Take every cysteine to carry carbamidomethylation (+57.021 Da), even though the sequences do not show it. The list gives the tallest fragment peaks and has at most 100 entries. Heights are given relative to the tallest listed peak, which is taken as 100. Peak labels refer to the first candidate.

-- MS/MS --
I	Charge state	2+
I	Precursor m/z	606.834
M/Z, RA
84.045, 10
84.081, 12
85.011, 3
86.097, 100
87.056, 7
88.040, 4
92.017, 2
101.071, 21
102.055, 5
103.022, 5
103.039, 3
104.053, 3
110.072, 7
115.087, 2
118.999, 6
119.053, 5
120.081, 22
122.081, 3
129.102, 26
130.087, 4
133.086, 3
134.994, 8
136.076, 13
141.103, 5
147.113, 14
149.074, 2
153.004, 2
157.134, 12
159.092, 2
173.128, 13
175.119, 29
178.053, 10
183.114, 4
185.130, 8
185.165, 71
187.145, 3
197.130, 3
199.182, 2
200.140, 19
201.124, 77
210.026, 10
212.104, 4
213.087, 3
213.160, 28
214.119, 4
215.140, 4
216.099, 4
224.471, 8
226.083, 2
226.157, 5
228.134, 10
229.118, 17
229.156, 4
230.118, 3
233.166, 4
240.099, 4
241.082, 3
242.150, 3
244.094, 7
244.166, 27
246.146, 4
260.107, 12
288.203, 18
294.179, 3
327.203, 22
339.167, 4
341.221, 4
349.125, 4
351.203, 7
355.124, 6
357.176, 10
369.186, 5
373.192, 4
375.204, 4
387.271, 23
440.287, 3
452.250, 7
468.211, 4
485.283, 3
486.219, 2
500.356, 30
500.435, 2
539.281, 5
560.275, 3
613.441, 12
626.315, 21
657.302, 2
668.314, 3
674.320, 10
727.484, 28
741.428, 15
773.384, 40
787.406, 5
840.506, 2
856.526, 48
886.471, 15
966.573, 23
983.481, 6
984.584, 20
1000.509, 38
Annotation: K-NH3 immonium at 84.081 | L/I immonium at 86.097 | N immonium at 87.056 | F immonium at 120.081 | y1-H2O+ at 129.102 | y1-NH3+ at 130.087 | y1+ at 147.113 | a2+ at 185.165 | b2+ at 213.160 | y2+ at 294.179 | b3+ at 327.203 | y3+ at 351.203 | int. NLF at 375.204 | b4+ at 440.287 | y4+ at 452.250 | y5+ at 539.281 | y6+ at 626.315 | y7+ at 773.384 | y8+ at 886.471 | y9-NH3+ at 983.481 | y9+ at 1000.509
Candidate: LVNLFSSTGFK
Confidence in the match: secure
Runners-up: nothing close
Mods: none | Formula: C57H89N13O16 | Matched intensity: 38% | Backbone bonds with an ion: 9 of 10 | Organism: Saccharomyces cerevisiae | Measured neutral mass: 1211.653 Da

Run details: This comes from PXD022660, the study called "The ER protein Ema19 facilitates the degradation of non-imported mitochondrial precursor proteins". The study covers Chlamydomonas reinhardtii and Saccharomyces cerevisiae. The sample: material: cell lysate; medium: full medium with 2% glucose; extract: GFP-Trap co-immunoprecipitation, on-bead tryptic digest. Proteins were subjected to digestion with trypsin. Instrument | Q Exactive HF. These are deconvoluted peaks, so an ion of higher charge, the precursor included, can appear at its 1+ m/z.